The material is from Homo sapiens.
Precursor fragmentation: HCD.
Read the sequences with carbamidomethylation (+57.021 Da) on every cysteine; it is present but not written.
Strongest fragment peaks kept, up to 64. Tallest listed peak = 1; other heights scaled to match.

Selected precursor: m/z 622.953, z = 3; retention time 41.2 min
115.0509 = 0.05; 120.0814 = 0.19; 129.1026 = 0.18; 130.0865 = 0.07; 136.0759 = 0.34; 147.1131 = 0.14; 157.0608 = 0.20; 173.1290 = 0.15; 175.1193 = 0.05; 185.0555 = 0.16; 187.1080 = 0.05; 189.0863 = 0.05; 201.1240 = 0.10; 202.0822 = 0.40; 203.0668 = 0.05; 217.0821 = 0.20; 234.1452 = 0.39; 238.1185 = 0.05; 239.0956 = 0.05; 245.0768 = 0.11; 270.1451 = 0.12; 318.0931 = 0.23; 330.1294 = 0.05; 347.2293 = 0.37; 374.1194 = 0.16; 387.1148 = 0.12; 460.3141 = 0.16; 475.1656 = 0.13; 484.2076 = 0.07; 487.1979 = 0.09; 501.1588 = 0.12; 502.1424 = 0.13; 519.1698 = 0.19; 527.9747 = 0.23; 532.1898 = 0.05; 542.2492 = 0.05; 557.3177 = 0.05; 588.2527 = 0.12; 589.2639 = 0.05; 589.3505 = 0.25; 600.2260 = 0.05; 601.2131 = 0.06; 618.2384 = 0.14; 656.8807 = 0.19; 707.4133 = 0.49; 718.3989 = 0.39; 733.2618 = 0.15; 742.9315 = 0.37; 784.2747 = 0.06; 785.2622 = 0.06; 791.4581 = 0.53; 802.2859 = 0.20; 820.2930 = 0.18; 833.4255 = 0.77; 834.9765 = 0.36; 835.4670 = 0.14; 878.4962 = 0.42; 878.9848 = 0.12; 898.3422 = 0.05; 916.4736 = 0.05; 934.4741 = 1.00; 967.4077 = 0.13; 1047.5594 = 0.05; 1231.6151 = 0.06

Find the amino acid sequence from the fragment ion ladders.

In neutral form, the 3+ precursor at m/z 622.953 has a mass of 1865.837 Da.

y fragments, read from the C-terminus, starting with one water and one proton (19.018):
y1 147.1131: +128.0953 = K
y2 234.1452: +87.0321 = S
y3 347.2293: +113.0841 = L/I
y4 460.3141: +113.0848 = L/I
y5 589.3505: +129.0364 = E
y6 718.3989: +129.0484 = E
y7 833.4255: +115.0266 = D
y8 934.4741: +101.0486 = T
y9 1047.5594: +113.0853 = L/I
What remains between the final y ion and the whole peptide (MH+)? 819.29 = an unassigned stretch

b ions in order from the N-terminus, measured from a proton (1.007):
b2 202.0822: +201.0749 = a gap that could be N + S
b? 519.1698: +317.0876 = an unassigned stretch
b? 618.2384: +99.0686 = V
b? 733.2618: +115.0234 = D
b? 820.2930: +87.0312 = S

From these steps alone: <201.0749><317.0876>VDSLTDEELLSK. L is written for L/I.

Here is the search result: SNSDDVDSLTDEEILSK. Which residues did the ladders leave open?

201.0749 = SN (calculated 201.075)
317.0876 = SDD (calculated 317.086)
Its calculated mass is 1865.838 Da, and the precursor gives 1865.837.

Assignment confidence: 99%
Labelled peaks: 129.1026 -> y1-H2O | 130.0865 -> y1-NH3 | 147.1131 -> y1 | 173.1290 -> int. SL-CO | 185.0555 -> b2-NH3 | 189.0863 -> int. TD-CO | 201.1240 -> int. SL | 202.0822 -> b2 | 203.0668 -> int. SD | 217.0821 -> int. TD | 234.1452 -> y2 | 245.0768 -> int. DE | 318.0931 -> int. SDD | 330.1294 -> int. DDV | 347.2293 -> y3 | 374.1194 -> int. DEE | 387.1148 -> b4-NH3 | 460.3141 -> y4 | 475.1656 -> int. TDEE | 501.1588 -> b5-H2O | 502.1424 -> b5-NH3 | 519.1698 -> b5 | 589.3505 -> y5 | 600.2260 -> b6-H2O | 601.2131 -> b6-NH3 | 618.2384 -> b6 | 718.3989 -> y6 | 733.2618 -> b7 | 802.2859 -> b8-H2O | 820.2930 -> b8 | 833.4255 -> y7 | 934.4741 -> y8 | 1047.5594 -> y9 | 1231.6151 -> y11-H2O